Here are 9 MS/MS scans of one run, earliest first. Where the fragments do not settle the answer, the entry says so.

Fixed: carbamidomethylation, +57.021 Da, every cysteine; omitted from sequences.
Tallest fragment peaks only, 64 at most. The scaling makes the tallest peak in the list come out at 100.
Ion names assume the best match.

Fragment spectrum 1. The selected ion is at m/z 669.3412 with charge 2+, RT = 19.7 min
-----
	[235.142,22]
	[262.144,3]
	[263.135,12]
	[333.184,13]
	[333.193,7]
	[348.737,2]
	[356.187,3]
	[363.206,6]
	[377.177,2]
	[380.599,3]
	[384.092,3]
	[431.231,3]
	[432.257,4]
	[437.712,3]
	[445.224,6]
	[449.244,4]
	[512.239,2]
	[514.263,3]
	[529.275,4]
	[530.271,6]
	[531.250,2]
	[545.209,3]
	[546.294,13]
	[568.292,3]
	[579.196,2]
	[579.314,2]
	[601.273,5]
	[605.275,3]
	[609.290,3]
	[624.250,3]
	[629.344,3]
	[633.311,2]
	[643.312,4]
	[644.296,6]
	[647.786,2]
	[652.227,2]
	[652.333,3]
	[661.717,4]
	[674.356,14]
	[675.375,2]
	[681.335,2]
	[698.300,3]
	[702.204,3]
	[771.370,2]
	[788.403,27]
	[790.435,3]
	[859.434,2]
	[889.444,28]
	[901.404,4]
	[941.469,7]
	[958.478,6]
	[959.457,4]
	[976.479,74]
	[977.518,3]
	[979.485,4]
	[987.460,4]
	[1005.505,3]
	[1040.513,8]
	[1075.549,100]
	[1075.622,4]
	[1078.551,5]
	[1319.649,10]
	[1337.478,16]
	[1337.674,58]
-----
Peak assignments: 333.184: y(3), 432.257: y(4), 546.294: y(5), 674.356: y(6), 788.403: y(7), 889.444: y(8), 445.224: y(8)^2, 976.479: y(9), 1075.549: y(10), 263.135: b(2), 449.244: b(4), 1005.505: b(9), 529.275: y(5)-NH3, 771.370: y(7)-NH3, 958.478: y(9)-H2O, 959.457: y(9)-NH3, 431.231: b(4)-H2O, 235.142: a(2), 1337.674: p
Likeliest peptide: YVVSTNQNVASR (confidence 99%)
Monoisotopic mass: 1336.6735 Da
Matched intensity: 69%
Protein match: TonB-dependent receptor (CCNA_02910, A0A0H3CBS1)
Location: 794-805
Order taken from the database: Y1-V2, A10-R12

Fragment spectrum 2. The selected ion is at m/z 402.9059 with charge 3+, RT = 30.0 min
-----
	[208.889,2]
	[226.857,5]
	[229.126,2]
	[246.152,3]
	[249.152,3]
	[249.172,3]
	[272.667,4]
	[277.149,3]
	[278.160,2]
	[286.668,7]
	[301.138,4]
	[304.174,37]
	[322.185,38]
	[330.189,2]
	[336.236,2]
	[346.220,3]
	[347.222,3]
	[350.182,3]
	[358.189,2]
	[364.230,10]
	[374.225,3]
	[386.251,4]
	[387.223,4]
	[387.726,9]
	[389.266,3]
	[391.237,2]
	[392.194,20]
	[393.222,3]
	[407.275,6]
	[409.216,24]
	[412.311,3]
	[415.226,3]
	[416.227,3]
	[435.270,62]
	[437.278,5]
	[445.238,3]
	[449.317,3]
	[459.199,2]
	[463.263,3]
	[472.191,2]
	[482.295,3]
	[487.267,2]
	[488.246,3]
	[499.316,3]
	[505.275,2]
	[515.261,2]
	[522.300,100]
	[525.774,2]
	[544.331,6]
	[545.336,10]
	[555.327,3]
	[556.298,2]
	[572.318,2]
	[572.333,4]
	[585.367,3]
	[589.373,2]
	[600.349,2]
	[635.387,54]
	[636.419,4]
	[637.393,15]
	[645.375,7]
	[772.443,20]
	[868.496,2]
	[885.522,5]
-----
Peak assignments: 246.152: y(2), 409.216: y(3), 522.300: y(4), 635.387: y(5), 772.443: y(6), 885.522: y(7), 322.185: b(3), 435.270: b(4), 572.333: b(5), 286.668: b(5)^2, 229.126: y(2)-NH3, 392.194: y(3)-NH3, 505.275: y(4)-NH3, 868.496: y(7)-NH3, 304.174: b(3)-H2O, 407.275: a(4), 544.331: a(5), 364.230: int ILH
Likeliest peptide: HAILHLLYAR (confidence 99%)
Monoisotopic mass: 1205.7033 Da
Matched intensity: 72%
Protein match: Leucine--tRNA ligase (leuS, B8GW27)
Location: 542-551
Order taken from the database: H1-I3, A9-R10

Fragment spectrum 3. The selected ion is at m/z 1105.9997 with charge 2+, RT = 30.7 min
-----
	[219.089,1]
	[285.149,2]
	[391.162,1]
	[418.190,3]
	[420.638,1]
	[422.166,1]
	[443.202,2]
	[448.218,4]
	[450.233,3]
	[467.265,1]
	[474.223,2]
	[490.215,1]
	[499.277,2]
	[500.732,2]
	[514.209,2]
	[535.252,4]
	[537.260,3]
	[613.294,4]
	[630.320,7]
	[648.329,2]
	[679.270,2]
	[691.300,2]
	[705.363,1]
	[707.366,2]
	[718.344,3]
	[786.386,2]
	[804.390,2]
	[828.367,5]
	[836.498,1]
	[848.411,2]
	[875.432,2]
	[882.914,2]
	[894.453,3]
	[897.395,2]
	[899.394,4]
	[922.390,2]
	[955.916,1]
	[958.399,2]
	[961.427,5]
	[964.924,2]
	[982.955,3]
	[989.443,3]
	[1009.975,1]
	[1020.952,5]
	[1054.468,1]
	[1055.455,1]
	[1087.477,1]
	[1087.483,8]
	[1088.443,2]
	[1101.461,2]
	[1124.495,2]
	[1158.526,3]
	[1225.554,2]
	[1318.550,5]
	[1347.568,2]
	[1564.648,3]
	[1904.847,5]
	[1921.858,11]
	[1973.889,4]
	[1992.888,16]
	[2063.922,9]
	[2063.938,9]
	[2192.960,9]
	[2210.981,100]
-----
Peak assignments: 418.190: y(5), 691.300: y(7), 828.367: y(8), 899.394: y(9), 1087.483: y(11), 1158.526: y(12), 1318.550: y(13), 1020.952: y(20)^2, 448.218: b(4), 535.252: b(5), 648.329: b(6), 1124.495: b(11), 1225.554: b(12), 897.395: b(17)^2, 1921.858: b(19), 961.427: b(19)^2, 1992.888: b(20), 2063.922: b(21), 630.320: b(6)-H2O, 718.344: b(7)-NH3, 804.390: b(8)-H2O, 875.432: b(9)-H2O, 1904.847: b(19)-NH3, 2210.981: p
Likeliest peptide: GINYSISSACATSAHCIGAAAE (confidence 99%)
Monoisotopic mass: 2209.9732 Da
Matched intensity: 70%
Protein match: 3-oxoacyl-[acyl-carrier-protein] synthase 1 (CCNA_03835, A0A0H3CCM3)
Location: 152-173
Order taken from the database: G1-I2, N3-Y4, S7-A9, C16-I17, G18-A19

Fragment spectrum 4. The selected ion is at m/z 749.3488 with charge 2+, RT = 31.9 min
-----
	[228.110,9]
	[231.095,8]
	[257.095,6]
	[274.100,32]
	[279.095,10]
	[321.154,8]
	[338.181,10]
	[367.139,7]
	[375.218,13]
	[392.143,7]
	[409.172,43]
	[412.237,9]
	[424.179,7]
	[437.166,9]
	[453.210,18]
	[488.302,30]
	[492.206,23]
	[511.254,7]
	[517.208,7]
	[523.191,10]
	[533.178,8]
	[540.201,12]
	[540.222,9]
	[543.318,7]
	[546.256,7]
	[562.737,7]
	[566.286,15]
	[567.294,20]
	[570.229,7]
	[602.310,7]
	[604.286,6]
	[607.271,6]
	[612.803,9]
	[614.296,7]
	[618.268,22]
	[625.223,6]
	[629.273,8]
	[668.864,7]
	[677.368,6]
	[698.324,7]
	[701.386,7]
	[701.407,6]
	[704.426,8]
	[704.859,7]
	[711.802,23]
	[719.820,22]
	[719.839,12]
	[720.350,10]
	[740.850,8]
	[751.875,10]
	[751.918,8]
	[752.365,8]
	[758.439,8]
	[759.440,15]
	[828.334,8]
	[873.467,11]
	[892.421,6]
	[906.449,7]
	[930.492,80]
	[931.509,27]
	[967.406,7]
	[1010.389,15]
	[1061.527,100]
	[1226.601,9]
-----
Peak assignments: 375.218: y(3), 488.302: y(4), 701.407: y(6), 758.439: y(7), 873.467: y(8), 930.492: y(9), 1061.527: y(10), 612.803: y(11)^2, 274.100: b(3), 437.166: b(4), 625.223: b(6), 1010.389: b(10), 604.286: y(11)-NH3^2, 409.172: a(4)
Likeliest peptide: ASDYMGN(deam)GNVLLDK (confidence 99%)
Monoisotopic mass: 1496.6817 Da
Matched intensity: 42%
Protein match: D-cysteine desulfhydrase (CCNA_02112, A0A0H3CB47)
Location: 104-117
Order taken from the database: A1-D3, N9-V10, L12-K14

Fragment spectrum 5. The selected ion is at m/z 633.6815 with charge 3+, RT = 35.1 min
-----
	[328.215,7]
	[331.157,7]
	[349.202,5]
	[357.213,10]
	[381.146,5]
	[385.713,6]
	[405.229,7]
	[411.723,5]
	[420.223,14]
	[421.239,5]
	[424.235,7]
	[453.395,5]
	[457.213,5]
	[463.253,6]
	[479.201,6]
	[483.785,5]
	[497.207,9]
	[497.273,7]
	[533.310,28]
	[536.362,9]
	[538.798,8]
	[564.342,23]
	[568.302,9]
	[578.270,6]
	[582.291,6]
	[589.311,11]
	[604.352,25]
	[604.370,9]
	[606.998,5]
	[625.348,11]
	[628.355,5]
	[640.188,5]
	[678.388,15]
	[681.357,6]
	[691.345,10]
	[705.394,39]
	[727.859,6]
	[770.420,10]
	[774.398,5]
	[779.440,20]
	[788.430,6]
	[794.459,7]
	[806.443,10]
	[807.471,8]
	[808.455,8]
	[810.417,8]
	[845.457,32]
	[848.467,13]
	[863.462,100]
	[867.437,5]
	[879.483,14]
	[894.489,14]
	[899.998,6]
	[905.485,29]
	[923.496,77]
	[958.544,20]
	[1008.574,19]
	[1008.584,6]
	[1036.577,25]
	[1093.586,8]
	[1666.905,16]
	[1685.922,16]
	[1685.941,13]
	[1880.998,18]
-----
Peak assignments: 420.223: y(4), 533.310: y(5), 604.352: y(6), 705.394: y(7), 806.443: y(8), 863.462: y(9), 564.342: b(5), 678.388: b(7), 779.440: b(8), 923.496: b(10), 1036.577: b(11), 1093.586: b(12), 788.430: y(8)-H2O, 845.457: y(9)-H2O, 958.544: y(10)-H2O, 1666.905: y(18)-H2O, 848.467: b(9)-H2O, 905.485: b(10)-H2O, 1008.584: a(11), 357.213: int TAIA
Likeliest peptide: TLLVHGGTSGIGTTAIAMAK (confidence 99%)
Monoisotopic mass: 1898.0295 Da
Matched intensity: 59%
Protein match: NAD(P)H quinone oxidoreductase, PIG3 family (CCNA_03402, A0A0H3CBI0)
Location: 144-163
Order taken from the database: T1-H5, S9-G10, A17-K20

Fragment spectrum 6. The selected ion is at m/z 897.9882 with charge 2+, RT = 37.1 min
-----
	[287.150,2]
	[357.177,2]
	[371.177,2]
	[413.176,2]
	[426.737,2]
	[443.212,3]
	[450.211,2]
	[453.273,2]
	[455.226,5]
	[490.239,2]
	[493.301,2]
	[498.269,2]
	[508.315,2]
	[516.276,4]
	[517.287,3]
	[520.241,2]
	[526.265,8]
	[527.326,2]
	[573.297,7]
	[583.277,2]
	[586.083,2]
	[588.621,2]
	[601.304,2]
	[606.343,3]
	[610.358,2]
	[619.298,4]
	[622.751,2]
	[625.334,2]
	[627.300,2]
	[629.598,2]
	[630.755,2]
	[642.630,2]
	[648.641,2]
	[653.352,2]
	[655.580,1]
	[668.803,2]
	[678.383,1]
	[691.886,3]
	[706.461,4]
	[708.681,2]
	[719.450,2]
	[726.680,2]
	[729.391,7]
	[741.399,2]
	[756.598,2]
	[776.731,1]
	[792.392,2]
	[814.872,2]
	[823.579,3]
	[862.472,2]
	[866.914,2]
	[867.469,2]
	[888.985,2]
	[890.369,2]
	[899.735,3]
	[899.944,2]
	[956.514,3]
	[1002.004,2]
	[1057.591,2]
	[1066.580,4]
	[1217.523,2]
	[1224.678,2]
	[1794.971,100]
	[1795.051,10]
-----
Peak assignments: 516.276: y(5), 573.297: y(6), 729.391: y(8), 956.514: y(10), 862.472: y(19)^2, 526.265: b(7), 627.300: b(8), 1066.580: b(12), 498.269: y(5)-H2O, 888.985: p-H2O^2, 1794.971: p
Likeliest peptide: APGGSGVTLVNIGVGPSNAK (confidence 90%)
Monoisotopic mass: 1793.9636 Da
Matched intensity: 53%
Protein match: AMP nucleosidase (amn, A0A0H3C461)
Location: 267-286
Order taken from the database: P2-V7, L9-V10, N11-I12, G13-V14, P16-K20

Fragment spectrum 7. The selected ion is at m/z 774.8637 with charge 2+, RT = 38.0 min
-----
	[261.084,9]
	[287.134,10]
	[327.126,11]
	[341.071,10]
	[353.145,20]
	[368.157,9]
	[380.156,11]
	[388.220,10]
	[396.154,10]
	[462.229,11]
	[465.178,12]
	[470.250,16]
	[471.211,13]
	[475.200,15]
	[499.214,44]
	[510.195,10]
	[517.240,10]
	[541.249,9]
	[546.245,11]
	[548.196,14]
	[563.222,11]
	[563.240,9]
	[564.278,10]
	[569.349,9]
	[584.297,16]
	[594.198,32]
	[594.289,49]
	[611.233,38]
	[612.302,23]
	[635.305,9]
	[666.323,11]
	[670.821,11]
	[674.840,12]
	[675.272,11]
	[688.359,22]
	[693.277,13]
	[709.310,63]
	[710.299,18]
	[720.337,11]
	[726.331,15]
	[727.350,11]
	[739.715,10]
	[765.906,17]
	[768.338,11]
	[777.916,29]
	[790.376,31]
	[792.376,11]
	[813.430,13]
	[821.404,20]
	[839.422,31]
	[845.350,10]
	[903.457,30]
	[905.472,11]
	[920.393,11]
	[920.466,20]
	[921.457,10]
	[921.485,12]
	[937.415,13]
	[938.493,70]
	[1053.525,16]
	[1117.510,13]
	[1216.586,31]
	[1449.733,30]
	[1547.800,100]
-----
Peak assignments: 611.233: y(5), 710.299: y(6), 937.415: y(8), 327.126: b(4), 499.214: b(6), 612.302: b(7), 726.331: b(8), 839.422: b(9), 938.493: b(10), 1053.525: b(11), 1216.586: b(12), 594.198: y(5)-NH3, 693.277: y(6)-NH3, 920.393: y(8)-NH3, 380.156: b(5)-H2O, 594.289: b(7)-H2O, 709.310: b(8)-NH3, 821.404: b(9)-H2O, 920.466: b(10)-H2O, 921.457: b(10)-NH3
Likeliest peptide: GGPDATINIVDYNAE (confidence 99%)
Monoisotopic mass: 1547.7104 Da
Matched intensity: 44%
Protein match: Ubiquinone/menaquinone biosynthesis C-methyltransferase UbiE (ubiE, B8GVY5)
Location: 90-104
Order taken from the database: G1-D4, A5-T6, N13-E15

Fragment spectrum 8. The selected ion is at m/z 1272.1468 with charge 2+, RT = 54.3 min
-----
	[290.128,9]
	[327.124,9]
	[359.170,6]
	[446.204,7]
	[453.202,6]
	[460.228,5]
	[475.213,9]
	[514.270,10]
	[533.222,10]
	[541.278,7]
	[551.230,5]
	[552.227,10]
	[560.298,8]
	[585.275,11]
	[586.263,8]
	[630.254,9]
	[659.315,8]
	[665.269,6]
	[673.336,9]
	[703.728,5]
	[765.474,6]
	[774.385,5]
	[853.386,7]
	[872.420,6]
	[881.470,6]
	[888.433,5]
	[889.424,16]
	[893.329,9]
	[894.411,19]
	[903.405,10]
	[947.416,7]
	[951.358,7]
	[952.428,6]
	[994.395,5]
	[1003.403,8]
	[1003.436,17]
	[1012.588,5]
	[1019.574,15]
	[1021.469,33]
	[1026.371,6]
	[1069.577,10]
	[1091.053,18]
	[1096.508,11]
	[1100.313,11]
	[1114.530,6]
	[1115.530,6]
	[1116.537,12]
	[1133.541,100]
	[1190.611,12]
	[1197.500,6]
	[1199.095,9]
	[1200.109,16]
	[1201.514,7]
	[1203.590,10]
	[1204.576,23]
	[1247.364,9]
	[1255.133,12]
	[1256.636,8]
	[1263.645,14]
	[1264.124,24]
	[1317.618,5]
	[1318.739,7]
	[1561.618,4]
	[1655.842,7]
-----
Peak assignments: 551.230: y(5), 665.269: y(6), 1133.541: y(10), 1204.576: y(11), 1655.842: y(16), 359.170: b(3), 446.204: b(4), 673.336: b(6), 774.385: b(7), 888.433: b(8), 533.222: y(5)-H2O, 1003.436: y(9)-NH3, 1115.530: y(10)-H2O, 1116.537: y(10)-NH3, 541.278: b(5)-H2O, 1096.508: b(11)-NH3, 1263.645: p-NH3^2
Likeliest peptide: MLNSINTNPGALLALQNLNSTNTE (confidence 90%)
Monoisotopic mass: 2542.2697 Da
Matched intensity: 36%
Protein match: Flagellin FljL (fljL, P18914)
Location: 1-24
Order taken from the database: M1-N3, I5-N6, P9-L13, L15-L18, S20-E24

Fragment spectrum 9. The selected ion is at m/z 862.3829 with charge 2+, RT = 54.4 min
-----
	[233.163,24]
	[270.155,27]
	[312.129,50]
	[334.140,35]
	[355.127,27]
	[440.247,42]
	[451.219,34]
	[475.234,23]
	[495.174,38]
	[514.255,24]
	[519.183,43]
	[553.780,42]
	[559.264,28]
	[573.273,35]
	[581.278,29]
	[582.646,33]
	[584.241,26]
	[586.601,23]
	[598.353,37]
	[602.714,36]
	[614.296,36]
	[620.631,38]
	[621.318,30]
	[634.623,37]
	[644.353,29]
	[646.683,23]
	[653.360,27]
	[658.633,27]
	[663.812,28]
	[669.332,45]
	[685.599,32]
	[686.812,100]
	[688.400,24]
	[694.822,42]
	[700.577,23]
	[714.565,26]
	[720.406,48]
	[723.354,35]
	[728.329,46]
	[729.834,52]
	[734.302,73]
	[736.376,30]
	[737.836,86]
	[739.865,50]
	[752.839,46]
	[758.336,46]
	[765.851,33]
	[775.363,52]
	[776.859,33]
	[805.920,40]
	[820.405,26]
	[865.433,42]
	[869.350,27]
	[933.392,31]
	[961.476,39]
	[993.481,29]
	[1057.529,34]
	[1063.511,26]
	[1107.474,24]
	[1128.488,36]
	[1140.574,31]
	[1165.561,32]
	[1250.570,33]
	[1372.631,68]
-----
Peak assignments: 1128.488: y(9), 1372.631: y(11), 686.812: y(11)^2, 993.481: b(8), 1140.574: b(9), 495.174: y(4)-H2O, 728.329: y(12)-H2O^2, 334.140: b(3)-H2O
Likeliest peptide: YSTPFFLHFASDYE (confidence 60%)

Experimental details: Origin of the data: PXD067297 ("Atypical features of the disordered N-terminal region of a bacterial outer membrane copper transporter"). Taxon: Caulobacter vibrioides NA1000. The sample: strain: NA1000; medium: PYE. Protein cleavage by trypsin. MS instrument: timsTOF Pro.